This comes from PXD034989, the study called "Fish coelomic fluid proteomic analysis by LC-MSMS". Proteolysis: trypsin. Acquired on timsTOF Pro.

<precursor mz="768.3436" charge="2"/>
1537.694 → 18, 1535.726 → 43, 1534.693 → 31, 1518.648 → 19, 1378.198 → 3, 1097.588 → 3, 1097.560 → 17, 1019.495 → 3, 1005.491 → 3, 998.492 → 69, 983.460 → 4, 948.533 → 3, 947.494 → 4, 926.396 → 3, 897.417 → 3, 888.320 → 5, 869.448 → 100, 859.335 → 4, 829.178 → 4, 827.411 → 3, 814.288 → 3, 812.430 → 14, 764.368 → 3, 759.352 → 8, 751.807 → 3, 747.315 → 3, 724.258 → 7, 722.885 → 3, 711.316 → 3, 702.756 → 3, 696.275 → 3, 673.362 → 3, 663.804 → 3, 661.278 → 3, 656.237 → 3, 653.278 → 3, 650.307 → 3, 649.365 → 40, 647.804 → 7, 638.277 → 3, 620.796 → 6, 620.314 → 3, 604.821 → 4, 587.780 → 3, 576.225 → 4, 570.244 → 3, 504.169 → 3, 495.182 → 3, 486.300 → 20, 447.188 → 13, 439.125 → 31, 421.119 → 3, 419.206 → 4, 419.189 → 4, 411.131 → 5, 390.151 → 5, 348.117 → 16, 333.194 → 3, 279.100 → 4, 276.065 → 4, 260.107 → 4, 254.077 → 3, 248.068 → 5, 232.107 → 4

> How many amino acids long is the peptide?
Number of residues: 12.

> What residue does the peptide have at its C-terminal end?
Arginine (R).

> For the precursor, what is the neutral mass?
(m/z − 1.00728) × 2 = 1534.673 Da.

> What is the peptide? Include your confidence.
YDC(cam)VEGYYPTIR [99%]

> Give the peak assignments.
248.07 [internal DC(cam)-CO]; 260.11 [internal C(cam)V]; 276.07 [internal DC(cam)]; 411.13 [a(3)]; 421.12 [b(3)-H2O]; 439.13 [b(3)]; 486.30 [y(4)]; 649.37 [y(5)]; 724.26 [b(6)]; 812.43 [y(6)]; 869.45 [y(7)]; 998.49 [y(8)]; 1097.56 [y(9)]

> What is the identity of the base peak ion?
m/z 869.448 represents y(7), namely the last 7 residues (GYYPTIR), charge 1+.

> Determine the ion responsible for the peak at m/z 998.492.
At m/z 998.492 the ion is y(8), which denotes the last 8 residues (EGYYPTIR), charge 1+.

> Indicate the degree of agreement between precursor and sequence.
-2.3 ppm, based on a calculated m/z of 768.3454.

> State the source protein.
C3/C5 convertase (LOC109052954, A0A8C2I493, Cyprinus carpio), residues 810 to 821; the same sequence is also encoded elsewhere (other genes: 6).